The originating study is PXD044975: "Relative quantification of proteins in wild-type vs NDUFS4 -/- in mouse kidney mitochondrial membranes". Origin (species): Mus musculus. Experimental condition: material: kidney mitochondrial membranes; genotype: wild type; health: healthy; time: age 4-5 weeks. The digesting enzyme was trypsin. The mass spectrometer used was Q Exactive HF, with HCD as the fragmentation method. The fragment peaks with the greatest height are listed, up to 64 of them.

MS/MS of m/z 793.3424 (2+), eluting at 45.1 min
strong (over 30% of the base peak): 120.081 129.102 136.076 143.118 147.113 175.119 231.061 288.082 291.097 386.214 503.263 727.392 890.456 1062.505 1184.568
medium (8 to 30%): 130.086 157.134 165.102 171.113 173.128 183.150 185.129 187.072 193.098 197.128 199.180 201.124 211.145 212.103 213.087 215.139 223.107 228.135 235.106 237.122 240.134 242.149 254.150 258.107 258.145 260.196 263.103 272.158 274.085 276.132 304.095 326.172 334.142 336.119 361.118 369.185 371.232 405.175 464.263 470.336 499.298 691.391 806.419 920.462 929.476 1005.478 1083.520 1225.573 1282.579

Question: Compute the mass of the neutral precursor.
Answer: 1584.670 Da, the result of (m/z minus 1.00728) times 2.

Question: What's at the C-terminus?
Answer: R, that is, arginine.

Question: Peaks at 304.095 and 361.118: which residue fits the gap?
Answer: Taking the difference yields 57.023, in agreement with glycine (G), residue mass 57.021.

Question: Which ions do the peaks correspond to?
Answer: {"175.119": "y1 +R", "386.214": "y3 +PN", "499.298": "y4 +L", "727.392": "y6 +PM", "890.456": "y7 +Y", "1005.478": "y8 +D", "1062.505": "y9 +G", "1225.573": "y10 +Y", "1282.579": "y11 +G", "304.095": "b3 +DGM", "361.118": "b4 +G", "369.185": "y3-NH3", "336.119": "internal YGD", "136.076": "imm(Y)"}

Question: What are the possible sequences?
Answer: DGMGYGDYPMLPNR
Probability: 0.99
Other possibilities: nothing close

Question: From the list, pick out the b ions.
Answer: b3 and b4.

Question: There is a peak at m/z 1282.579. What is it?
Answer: Peak at m/z 1282.579, assigned y11: the last 11 residues (GYGDYPMLPNR), charge 1+.

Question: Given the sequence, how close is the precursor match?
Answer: Calculated m/z: 793.3423; error: +0.1 ppm.

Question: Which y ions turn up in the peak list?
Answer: y1, y3, y4, y6, y7, y8, y9, y10 and y11.